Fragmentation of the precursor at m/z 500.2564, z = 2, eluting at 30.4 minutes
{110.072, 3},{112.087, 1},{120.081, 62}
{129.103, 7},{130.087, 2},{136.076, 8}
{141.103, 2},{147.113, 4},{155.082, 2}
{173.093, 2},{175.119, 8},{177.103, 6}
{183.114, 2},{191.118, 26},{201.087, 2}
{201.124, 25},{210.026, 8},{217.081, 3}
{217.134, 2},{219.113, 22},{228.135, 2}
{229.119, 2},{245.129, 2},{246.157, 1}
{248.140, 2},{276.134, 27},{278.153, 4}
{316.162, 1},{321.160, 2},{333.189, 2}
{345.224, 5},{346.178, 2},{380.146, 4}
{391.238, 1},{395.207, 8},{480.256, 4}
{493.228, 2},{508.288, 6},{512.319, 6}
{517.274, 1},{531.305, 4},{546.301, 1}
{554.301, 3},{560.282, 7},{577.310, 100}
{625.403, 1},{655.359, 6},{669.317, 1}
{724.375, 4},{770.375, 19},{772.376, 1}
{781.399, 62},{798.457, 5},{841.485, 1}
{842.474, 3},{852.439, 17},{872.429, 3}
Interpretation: FAGFPFTGR
P(correct): 0.99
Formula: C49H66N12O11; Precursor mass error: +0.8 ppm; Cleavages seen: 7 of 8; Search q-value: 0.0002; Protein's organism: Acanthamoeba castellanii
Fragment assignments: imm. R-NH3 112.087; imm. F 120.081; y1 175.119; a2 191.118; int(FP-CO) 217.134; b2 219.113; int(FP) 245.129; a3 248.140; b3 276.134; y3-NH3 316.162; y3 333.189; int(PFT) 346.178; y4 480.256; y5-NH3 560.282; y5 577.310; y6 724.375; y7 781.399; y8 852.439

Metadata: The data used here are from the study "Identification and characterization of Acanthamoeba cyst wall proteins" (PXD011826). Sampled organism(s): Acanthamoeba castellanii str. Neff. Proteomic identification of cyst wall proteins of Acanthamoeba castellanii from purified mature cyst walls. Biological replicates were digested in solution or in gel with trypsin or chymotrypsin and analysed by LC-MS/MS to identify lectin families. Sample conditions: strain: Neff; material: purified mature cyst walls. The digesting enzyme was trypsin.